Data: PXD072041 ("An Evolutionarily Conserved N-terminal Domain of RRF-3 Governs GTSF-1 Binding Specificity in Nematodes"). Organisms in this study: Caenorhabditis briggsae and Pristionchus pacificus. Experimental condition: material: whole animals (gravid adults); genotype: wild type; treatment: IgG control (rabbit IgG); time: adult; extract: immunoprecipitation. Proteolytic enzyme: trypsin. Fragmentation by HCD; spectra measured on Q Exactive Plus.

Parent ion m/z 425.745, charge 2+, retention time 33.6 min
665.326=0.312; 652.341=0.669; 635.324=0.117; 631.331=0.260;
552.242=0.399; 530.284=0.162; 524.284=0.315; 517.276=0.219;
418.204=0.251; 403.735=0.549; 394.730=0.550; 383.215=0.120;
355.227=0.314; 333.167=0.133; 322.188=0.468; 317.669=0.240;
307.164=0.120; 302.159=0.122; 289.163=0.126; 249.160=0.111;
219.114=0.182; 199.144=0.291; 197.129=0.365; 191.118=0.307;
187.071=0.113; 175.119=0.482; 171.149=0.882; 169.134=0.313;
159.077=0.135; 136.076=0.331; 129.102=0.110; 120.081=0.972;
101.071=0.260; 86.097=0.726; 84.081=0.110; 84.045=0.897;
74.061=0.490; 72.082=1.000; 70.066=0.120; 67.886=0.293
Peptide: VVQYSVR (0.90)
Modifications: none
Elemental formula: C38H63N11O11
Explained intensity: 39%
Cleavages seen: 3 of 6
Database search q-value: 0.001
Observed mass: 849.475 Da
Ion assignments:
72.082  imm. V
84.045  imm. Q-NH3
171.149  a2
652.341  y5
175.119  y1
136.076  imm. Y
524.284  y4
199.144  b2
101.071  imm. Q
317.669  y5-H2O²⁺
635.324  y5-NH3